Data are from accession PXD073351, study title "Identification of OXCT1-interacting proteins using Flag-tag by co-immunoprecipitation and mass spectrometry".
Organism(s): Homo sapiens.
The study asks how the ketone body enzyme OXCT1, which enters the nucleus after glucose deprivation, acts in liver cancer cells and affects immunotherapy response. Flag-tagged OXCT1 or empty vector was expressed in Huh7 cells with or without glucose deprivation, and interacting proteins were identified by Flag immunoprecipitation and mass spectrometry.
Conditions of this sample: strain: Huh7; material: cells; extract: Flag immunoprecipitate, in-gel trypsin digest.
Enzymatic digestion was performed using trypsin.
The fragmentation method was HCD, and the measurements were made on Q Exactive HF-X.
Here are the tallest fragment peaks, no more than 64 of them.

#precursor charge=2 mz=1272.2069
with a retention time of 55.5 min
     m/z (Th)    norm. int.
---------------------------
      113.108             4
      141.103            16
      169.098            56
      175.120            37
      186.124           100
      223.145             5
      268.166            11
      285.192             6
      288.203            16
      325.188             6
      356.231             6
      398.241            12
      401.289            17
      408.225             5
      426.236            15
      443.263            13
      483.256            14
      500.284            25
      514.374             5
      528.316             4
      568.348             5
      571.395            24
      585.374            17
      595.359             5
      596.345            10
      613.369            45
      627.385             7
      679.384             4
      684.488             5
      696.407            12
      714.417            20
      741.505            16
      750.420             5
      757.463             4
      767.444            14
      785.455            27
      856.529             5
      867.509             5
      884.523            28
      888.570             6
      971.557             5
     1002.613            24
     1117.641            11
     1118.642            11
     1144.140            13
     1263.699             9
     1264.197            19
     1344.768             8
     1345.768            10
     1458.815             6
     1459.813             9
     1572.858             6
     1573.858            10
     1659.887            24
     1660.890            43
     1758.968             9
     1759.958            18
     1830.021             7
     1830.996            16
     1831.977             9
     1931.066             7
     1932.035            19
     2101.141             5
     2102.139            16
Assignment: (+57.02)-TGVKGLTAVSNNAGVDNFGLGLLLR
ID confidence: fair
Peak labels: y1 175.120; y2 288.203; y3 401.289; y4 514.374; y5 571.395; y7 741.505; y8 888.570; y9 1002.613; y10 1117.641; y13 1344.768; y14 1458.815; y15 1572.858; y16 1659.887; y17 1758.968; y21 2101.141; b4 443.263; b5 500.284; b6 613.369; b7 714.417; b8 785.455; b9 884.523; b10 971.557; b4-NH3 426.236; b5-NH3 483.256; b6-H2O 595.359; b6-NH3 596.345; b7-H2O 696.407; b8-H2O 767.444; a6 585.374; a8 757.463; a9 856.529; p-NH3 2+ 1263.699; int(KG) 186.124; int(GVK) 285.192; y10 isotope 1118.642; p-NH3 2+ isotope 1264.197; y13 isotope 1345.768; y14 isotope 1459.813; y15 isotope 1573.858; y16 isotope 1660.890; y17 isotope 1759.958